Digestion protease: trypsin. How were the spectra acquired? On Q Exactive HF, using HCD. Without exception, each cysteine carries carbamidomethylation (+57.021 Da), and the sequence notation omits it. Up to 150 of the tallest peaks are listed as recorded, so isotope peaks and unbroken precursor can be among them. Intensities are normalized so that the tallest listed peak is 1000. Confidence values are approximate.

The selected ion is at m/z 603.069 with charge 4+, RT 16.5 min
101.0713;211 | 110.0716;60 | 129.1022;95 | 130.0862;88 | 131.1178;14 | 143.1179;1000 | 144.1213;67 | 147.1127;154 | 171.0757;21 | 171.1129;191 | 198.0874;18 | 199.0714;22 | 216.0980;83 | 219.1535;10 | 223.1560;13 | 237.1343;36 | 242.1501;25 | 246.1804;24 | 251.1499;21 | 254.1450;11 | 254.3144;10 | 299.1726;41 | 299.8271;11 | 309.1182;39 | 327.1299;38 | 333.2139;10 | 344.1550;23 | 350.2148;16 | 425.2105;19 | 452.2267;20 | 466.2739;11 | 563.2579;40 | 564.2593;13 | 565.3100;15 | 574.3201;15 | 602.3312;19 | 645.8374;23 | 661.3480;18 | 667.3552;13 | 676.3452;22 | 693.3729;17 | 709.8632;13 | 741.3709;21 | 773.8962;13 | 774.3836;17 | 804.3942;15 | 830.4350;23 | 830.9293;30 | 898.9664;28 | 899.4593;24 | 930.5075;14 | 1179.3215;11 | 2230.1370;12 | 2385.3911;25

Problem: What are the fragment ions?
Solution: Q immonium = 101.0713, H immonium = 110.0716, y1-H2O = 129.1022, y1-NH3 = 130.0862, a2 = 143.1179, a2 13C = 144.1213, y1 = 147.1127, b2 = 171.1129, QS-H2O internal = 198.0874, QS internal = 216.0980, HL-CO internal = 223.1560, VH internal = 237.1343, IQ internal = 242.1501, y2 = 246.1804, HL internal = 251.1499, b3 = 299.1726, y3 = 333.2139, QSQ internal = 344.1550, SQVH internal = 452.2267, y6 = 574.3201, y13++ = 645.8374, y7 = 661.3480, y14++ = 709.8632, y15++ = 773.8962, y16++ = 830.4350, y16++ 13C = 830.9293, y17++ = 898.9664

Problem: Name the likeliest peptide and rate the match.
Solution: GIQSQVHLQQSGSELRSPGSSVK
Match probability: 99%

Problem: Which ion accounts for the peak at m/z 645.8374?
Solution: m/z 645.8374 is labelled y13++, which refers to the last 13 residues (SGSELRSPGSSVK), charge 2+.